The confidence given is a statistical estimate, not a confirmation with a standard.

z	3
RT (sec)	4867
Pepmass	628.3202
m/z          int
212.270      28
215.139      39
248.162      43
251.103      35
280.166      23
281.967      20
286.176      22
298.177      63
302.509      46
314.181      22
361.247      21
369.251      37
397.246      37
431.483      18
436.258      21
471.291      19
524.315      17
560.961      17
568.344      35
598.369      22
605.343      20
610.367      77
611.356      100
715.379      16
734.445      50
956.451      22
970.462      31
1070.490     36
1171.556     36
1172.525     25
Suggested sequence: AITIANQTNC[+119.0041]PLYITK, probable
Modifications: cysteinylation on C10 | Backbone bonds with an ion: 8 of 15 | From protein: Dihydropyrimidinase-related protein 2 (DPYSL2, Q16555) | Position in protein: 239-254 | Species: Homo sapiens | Residues whose order the peaks leave open: A1-T3, I4-Q7, P11-L12, T15-K16
Assigned peaks:
y2 +TK: 248.162
y3 +I: 361.247
y4 +Y: 524.315
y6 +PL: 734.445
y7 +C[+119.0041]: 956.451
y8 +N: 1070.490
y9 +T: 1171.556
b3 +AIT: 286.176

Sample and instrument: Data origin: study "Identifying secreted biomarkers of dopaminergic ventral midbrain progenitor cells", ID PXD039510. Sample source (organism): Homo sapiens. Experimental condition: method: label-free LC-MS/MS, Q Exactive HF-X. For digestion, trypsin was used. Ions fragmented via HCD.